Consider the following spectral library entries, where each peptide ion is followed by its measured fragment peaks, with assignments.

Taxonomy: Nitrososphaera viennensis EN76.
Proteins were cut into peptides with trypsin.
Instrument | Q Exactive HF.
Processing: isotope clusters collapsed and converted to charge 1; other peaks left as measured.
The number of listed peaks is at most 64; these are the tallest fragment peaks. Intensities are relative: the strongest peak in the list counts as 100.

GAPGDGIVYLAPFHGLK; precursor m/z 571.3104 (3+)
120.08=16 [Imm-F] 129.07=5 [b2+]
129.10=9 [y1-H2O+] 130.09=3 [y1-NH3+]
136.08=47 [Imm-Y] 138.05=9
143.12=5 147.11=7 [y1+]
155.08=3 158.09=5
158.96=28 175.12=5
184.89=5 191.12=8
210.17=13 219.11=9
270.11=17 [internal-PGD] 277.15=4
298.92=14 317.22=6 [y3+]
320.86=6 327.13=7 [internal-PGDG]
351.68=4 376.90=5
380.87=5 382.19=3 [internal-PFH]
406.24=28 412.22=16
422.20=3 434.25=7
440.21=22 [internal-PGDGI] 454.28=12 [y4+]
461.81=3 511.29=10
513.32=5 526.77=8
538.75=5 539.28=40 [internal-PGDGIV]
547.79=9 552.29=6 [internal-PFHGL]
553.32=6 561.74=4
599.39=4 601.35=6 [y5+]
603.28=3 629.29=6
663.86=4 674.35=9
680.38=3 698.40=100 [y6+]
702.35=39 769.44=53 [y7+]
793.42=8 815.42=7
882.52=22 [y8+] 922.61=8
924.46=7 1045.58=21 [y9+]
1082.55=12 1104.63=4
1112.57=30 1124.57=19
1142.58=82 1144.64=8 [y10+]
P(correct): 0.99

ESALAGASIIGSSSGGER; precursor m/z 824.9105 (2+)
129.10=3 158.96=13
175.12=8 [y1+] 185.13=5 [internal-AL]
197.13=3 199.07=3 [b2-H2O+]
210.13=9 215.14=4
217.08=3 [b2+] 224.10=4
229.15=3 269.12=3
270.11=18 [b3-H2O+] 272.16=6 [internal-SAL]
288.12=30 [b3+] 311.17=4
314.13=5 325.19=3
329.18=7 [internal-GASI] 341.14=4
343.20=5 [internal-SALA] 355.20=6
359.16=5 373.21=7 [a4+]
381.18=3 382.21=5
383.19=8 [b4-H2O+] 397.17=3
401.20=9 [b4+] 418.20=3 [y4+]
427.22=3 444.24=3 [a5+]
454.23=8 [b5-H2O+] 472.24=3 [b5+]
495.29=3 505.24=4 [y5+]
511.25=12 [b6-H2O+] 529.26=3 [b6+]
582.29=3 [b7-H2O+] 592.27=9 [y6+]
598.33=3 600.30=4 [b7+]
604.27=4 644.86=3
651.31=3 669.32=5 [b8-H2O+]
679.30=9 [y7+] 681.30=3
687.33=4 [b8+] 711.37=4
736.32=69 [y8+] 792.91=5
832.39=3 849.41=63 [y9+]
920.45=4 962.49=19 [y10+]
1032.51=3 1049.52=67 [y11+]
1120.55=22 [y12+] 1177.58=100 [y13+]
1207.56=5 1248.62=59 [y14+]
1361.70=5 [y15+] 1648.81=15 [precursor+]
P(correct): 0.99